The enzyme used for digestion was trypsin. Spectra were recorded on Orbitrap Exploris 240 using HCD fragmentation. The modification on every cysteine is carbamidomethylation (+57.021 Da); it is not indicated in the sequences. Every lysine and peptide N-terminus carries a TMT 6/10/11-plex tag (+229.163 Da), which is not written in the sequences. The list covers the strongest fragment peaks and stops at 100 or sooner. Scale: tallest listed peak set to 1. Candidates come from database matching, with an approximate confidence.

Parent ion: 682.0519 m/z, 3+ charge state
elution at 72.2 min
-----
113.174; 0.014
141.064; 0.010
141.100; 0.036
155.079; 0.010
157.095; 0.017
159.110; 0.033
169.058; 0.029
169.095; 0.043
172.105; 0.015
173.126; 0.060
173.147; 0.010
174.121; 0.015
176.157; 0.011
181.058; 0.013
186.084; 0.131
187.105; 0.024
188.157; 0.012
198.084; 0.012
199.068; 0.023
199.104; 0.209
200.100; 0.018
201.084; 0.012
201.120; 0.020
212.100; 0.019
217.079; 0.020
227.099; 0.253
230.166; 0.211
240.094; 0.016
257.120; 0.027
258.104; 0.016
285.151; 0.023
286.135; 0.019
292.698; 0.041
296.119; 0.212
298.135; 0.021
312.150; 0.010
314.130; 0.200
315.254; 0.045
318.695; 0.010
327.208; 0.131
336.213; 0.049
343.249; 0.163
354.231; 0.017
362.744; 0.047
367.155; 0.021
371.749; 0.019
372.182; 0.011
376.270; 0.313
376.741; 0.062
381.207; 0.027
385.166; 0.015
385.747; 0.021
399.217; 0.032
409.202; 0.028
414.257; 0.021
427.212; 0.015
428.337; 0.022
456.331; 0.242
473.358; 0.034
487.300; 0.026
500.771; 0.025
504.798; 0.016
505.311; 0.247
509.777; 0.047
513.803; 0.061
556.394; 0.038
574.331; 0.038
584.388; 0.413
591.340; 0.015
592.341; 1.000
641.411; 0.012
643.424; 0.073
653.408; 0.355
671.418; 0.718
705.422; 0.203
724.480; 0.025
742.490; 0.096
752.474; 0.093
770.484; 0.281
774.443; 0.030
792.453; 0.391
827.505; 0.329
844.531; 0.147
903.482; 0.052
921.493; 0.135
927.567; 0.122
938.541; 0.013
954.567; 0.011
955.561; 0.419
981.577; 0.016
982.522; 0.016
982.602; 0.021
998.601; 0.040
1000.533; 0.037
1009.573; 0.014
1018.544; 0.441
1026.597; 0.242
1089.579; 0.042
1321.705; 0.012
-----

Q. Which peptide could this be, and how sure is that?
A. LLQSVGQAPESISEK - 0.99

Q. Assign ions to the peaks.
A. y3+ = 592.341, b4+ = 671.418, y7+ = 1018.544, b7+ = 955.561, b3+ = 584.388, y5+ = 792.453, b4-H2O+ = 653.408, b6+ = 827.505, y1+ = 376.270, b5+ = 770.484, int. PE = 227.099, y2+ = 505.311, b8+ = 1026.597, b2+ = 456.331, int. PES-H2O = 296.119, whole tag = 230.166, int. PE-CO = 199.104, y4+ = 705.422, int. PES = 314.130, b1+ = 343.249, y6+ = 921.493, int. GQ = 186.084, a7+ = 927.567, a5+ = 742.490, b5-H2O+ = 752.474, a4+ = 643.424, int. SI-CO = 173.126, y6-H2O+ = 903.482, y7++ = 509.777, a1+ = 315.254, int. AP = 169.095, y8+ = 1089.579, a8+ = 998.601, y3-H2O+ = 574.331, a3+ = 556.394, y7-H2O+ = 1000.533, int. AP-CO = 141.100, int. SV-CO = 159.110, y5-H2O+ = 774.443, int. GQA = 257.120, y2-H2O+ = 487.300, y7-H2O++ = 500.771, int. SV = 187.105, int. ES-H2O = 199.068, int. VGQ = 285.151, a2+ = 428.337, int. APE = 298.135, int. SI = 201.120, int. ES = 217.079, int. QA = 200.100, int. VG = 157.095, int. APES = 385.166, int. PESI = 427.212, int. QA-CO = 172.105, b8-NH3+ = 1009.573, b7-NH3+ = 938.541, b11-H2O+ = 1321.705, int. QSVG = 372.182

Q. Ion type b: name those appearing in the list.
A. b1, b2, b3, b4, b5, b6, b7 and b8.

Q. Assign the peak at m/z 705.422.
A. The signal at m/z 705.422 corresponds to y4+, namely the last 4 residues (ISEK), charge 1+.

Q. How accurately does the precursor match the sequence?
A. Taking 682.0612 as the calculated m/z, the error equals -13.6 ppm.